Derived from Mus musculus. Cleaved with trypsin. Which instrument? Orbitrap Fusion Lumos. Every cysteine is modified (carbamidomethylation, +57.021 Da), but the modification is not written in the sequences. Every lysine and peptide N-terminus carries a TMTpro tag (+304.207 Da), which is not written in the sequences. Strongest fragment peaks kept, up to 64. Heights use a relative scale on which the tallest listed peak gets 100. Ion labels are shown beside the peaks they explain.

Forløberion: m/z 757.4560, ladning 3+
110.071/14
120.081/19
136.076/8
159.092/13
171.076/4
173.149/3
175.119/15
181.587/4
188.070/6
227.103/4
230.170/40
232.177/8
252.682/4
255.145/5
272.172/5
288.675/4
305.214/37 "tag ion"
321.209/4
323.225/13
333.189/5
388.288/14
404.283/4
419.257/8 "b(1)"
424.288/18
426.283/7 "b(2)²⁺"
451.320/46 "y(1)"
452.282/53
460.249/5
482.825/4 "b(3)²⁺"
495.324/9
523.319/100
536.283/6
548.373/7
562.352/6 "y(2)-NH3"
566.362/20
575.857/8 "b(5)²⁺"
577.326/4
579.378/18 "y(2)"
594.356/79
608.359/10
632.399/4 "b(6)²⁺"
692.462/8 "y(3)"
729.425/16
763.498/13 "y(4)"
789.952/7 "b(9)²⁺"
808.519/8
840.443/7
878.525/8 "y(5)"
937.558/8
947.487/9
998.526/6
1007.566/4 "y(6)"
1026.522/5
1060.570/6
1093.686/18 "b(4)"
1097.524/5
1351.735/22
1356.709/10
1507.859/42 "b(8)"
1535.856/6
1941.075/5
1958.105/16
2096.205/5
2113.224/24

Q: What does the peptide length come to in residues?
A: It has 12 residues.

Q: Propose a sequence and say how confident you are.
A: NKLEGLEDALQK
Confidence: very high, 99%
Lower-ranked matches: none found